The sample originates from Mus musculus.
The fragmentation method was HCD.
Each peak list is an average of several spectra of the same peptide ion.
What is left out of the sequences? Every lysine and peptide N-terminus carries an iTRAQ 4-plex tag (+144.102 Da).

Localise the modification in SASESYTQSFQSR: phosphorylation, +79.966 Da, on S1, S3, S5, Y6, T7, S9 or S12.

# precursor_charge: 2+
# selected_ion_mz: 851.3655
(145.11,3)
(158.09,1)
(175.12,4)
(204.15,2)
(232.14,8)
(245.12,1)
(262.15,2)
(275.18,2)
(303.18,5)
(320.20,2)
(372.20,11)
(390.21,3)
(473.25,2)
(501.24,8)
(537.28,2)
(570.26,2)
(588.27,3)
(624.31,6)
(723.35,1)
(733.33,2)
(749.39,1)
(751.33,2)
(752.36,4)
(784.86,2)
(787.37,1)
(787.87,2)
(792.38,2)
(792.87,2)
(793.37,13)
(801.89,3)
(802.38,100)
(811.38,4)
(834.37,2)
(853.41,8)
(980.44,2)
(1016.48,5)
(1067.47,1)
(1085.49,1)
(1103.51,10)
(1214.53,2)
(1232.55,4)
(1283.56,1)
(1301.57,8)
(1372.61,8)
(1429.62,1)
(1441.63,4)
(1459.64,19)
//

The site is S3, that is, SAS(+79.97)ESYTQSFQSR. Compatible with b1 at 232.14 and b2 at 303.18: S3. Not compatible: S1. Evidence: y9 at 1103.51 and y10 at 1232.55. Fits S3. Does not fit S5. A modification at S3 accounts for y8 at 1016.48, y9 at 1103.51 and y10 at 1232.55, whereas one at Y6 does not.

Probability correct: 0.99
Annotation: 175.12 (y1), 262.15 (y2), 390.21 (y3), 537.28 (y4), 624.31 (y5), 752.36 (y6), 853.41 (y7), 1016.48 (y8), 1103.51 (y9), 1232.55 (y10), 232.14 (b1), 303.18 (b2), 158.09 (y1-NH3), 245.12 (y2-NH3), 1085.49 (y9-H2O), 1301.57 (y11-H3PO4), 1372.61 (y12-H3PO4), 372.20 (b3-H3PO4), 501.24 (b4-H3PO4), 588.27 (b5-H3PO4), 751.33 (b6-H3PO4), 980.44 (b8-H3PO4), 1067.47 (b9-H3PO4), 1214.53 (b10-H3PO4), 1429.62 (b12-H3PO4), 204.15 (a1), 275.18 (a2), 802.38 (precursor-H3PO4^2+), 145.11 (intact tag)